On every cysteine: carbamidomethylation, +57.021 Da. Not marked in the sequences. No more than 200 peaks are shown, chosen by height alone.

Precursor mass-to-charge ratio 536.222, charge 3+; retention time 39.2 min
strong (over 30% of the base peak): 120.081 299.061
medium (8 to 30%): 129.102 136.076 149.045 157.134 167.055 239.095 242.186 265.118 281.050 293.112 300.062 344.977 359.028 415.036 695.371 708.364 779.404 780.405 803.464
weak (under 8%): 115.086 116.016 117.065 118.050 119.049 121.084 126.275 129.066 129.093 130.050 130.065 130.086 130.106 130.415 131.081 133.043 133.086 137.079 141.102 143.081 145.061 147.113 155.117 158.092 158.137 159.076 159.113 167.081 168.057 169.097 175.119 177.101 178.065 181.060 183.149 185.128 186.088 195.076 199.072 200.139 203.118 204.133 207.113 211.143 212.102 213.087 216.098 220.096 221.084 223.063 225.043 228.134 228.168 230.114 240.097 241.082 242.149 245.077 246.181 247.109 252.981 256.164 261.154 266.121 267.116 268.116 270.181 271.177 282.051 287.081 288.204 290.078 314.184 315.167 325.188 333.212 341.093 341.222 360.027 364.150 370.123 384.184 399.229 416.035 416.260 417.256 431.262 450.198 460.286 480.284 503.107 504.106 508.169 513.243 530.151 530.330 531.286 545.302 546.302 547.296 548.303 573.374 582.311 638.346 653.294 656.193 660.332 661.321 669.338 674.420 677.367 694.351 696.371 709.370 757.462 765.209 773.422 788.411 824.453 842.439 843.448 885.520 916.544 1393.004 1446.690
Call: EEECCGFGGTFSVK, probability 99%
Modifications: only the fixed ones; Formula: C67H99N17O25S2; Theoretical neutral mass: 1605.6439 Da; Matched intensity: 22%; Observed mass: 1605.644 Da
Assignments:
- F immonium, 120.081
- F immonium+i, 121.084
- y1-H2O, 129.102
- y1-NH3, 130.086
- C(cam) immonium, 133.043
- y1, 147.113
- y2-H2O, 228.168
- b2-H2O, 241.082
- y2, 246.181
- y3, 333.212
- b3-H2O, 370.123
- y4, 480.284
- b4-H2O, 530.151
- y6, 638.346
- y7-H2O, 677.367
- y7, 695.371
- y7+i, 696.371
- b6, 765.209
- y8, 842.439
- y8+i, 843.448

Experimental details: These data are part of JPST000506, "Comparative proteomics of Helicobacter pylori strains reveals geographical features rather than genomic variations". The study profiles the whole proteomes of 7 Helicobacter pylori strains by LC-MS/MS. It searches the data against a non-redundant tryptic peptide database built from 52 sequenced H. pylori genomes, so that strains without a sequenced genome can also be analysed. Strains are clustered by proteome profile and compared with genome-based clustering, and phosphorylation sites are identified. Conditions of this sample: organism: Helicobacter pylori. Digestion of the proteins employed trypsin.